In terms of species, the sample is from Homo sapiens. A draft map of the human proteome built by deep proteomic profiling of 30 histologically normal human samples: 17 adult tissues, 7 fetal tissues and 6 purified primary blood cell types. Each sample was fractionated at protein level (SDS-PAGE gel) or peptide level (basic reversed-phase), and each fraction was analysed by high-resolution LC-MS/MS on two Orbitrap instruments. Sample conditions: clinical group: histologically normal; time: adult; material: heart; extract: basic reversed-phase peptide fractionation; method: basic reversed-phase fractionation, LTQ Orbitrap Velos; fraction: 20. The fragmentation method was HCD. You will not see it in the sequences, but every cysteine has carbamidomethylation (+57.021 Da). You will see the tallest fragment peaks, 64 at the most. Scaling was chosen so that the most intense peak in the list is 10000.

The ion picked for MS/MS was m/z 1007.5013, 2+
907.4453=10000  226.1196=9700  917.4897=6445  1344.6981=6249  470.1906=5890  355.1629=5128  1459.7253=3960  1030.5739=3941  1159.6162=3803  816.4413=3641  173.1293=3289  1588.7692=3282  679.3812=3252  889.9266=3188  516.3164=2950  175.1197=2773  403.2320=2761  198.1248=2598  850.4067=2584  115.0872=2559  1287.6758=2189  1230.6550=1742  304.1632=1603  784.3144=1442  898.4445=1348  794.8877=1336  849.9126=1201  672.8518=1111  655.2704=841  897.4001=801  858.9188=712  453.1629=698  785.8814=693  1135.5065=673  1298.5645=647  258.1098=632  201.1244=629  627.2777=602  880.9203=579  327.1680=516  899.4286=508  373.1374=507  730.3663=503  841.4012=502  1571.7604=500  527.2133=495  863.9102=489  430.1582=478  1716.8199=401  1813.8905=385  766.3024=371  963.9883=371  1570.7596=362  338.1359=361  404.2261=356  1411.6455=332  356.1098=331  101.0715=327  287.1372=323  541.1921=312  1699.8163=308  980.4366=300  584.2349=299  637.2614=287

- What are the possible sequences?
  SLPQEDGGAEITHYIVER
Confidence: very strong
Close rivals: none

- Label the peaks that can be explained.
  175.1197 = y1 +R; 304.1632 = y2 +E; 403.2320 = y3 +V; 516.3164 = y4 +I; 679.3812 = y5 +Y; 816.4413 = y6 +H; 917.4897 = y7 +T; 1030.5739 = y8 +I; 1159.6162 = y9 +E; 1230.6550 = y10 +A; 1287.6758 = y11 +G; 1344.6981 = y12 +G; 672.8518 = y12^2+; 1459.7253 = y13 +D; 730.3663 = y13^2+; 1588.7692 = y14 +E; 794.8877 = y14^2+; 1716.8199 = y15 +Q; 858.9188 = y15^2+; 1813.8905 = y16 +P; 907.4453 = y16^2+; 963.9883 = y17^2+ +L; 201.1244 = b2 +SL; 287.1372 = y2-NH3; 1570.7596 = y14-H2O; 785.8814 = y14-H2O^2+; 1699.8163 = y15-NH3; 849.9126 = y15-H2O^2+; 850.4067 = y15-NH3^2+; 898.4445 = y16-H2O^2+; 173.1293 = a2; 198.1248 = internal-PQ-CO; 226.1196 = internal-PQ; 258.1098 = internal-QE; 355.1629 = internal-PQE; 373.1374 = internal-QED; 430.1582 = internal-QEDG; 470.1906 = internal-PQED; 527.2133 = internal-PQEDG; 584.2349 = internal-PQEDGG; 101.0715 = imm. Q; 1571.7604 = y14-H2O iso1

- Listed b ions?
  b2.